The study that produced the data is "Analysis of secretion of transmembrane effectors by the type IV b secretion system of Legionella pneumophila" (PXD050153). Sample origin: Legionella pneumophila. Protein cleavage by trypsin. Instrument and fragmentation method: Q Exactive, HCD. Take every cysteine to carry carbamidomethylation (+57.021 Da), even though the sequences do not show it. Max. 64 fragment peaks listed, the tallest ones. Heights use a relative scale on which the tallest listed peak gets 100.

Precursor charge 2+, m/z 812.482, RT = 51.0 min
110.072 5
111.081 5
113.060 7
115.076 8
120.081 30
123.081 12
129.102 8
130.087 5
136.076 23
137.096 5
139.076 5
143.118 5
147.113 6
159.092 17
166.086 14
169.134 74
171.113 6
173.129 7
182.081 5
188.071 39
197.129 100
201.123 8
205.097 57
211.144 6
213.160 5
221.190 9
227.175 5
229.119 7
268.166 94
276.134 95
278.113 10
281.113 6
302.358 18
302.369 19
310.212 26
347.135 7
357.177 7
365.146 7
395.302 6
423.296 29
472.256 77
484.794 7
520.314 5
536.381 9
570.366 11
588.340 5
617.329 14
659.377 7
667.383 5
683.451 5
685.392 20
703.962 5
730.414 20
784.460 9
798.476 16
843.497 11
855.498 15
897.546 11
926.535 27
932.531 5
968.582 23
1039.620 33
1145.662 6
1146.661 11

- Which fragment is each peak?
  205.097: y1 +W, 276.134: y2 +A, 472.256: y4 +PV, 211.144: b2 +LP, 310.212: b3 +V, 423.296: b4 +I, 536.381: b5 +L, 683.451: b6 +F, 798.476: b7 +D, 897.546: b8 +V, 968.582: b9 +A, 1039.620: b10 +A, 395.302: a4, 268.166: internal PVA, 357.177: internal DVAA, 570.366: internal PVILF, 685.392: internal PVILFD, 120.081: immonium F, 159.092: immonium W

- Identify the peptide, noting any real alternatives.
  LPVILFDVAAIPVAW
How sure: 0.99

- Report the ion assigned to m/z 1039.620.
  The signal at m/z 1039.620 is annotated b10: the first 10 residues (LPVILFDVAA), charge 1+.

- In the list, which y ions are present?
  y1, y2 and y4.

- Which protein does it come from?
  Nucleoside-diphosphate sugar epimerase/dehydratase (JBJ86_05080, A0AAN5PG05), residues 19 to 33 (other genes whose proteins hold it: 3).

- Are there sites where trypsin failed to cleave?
  No.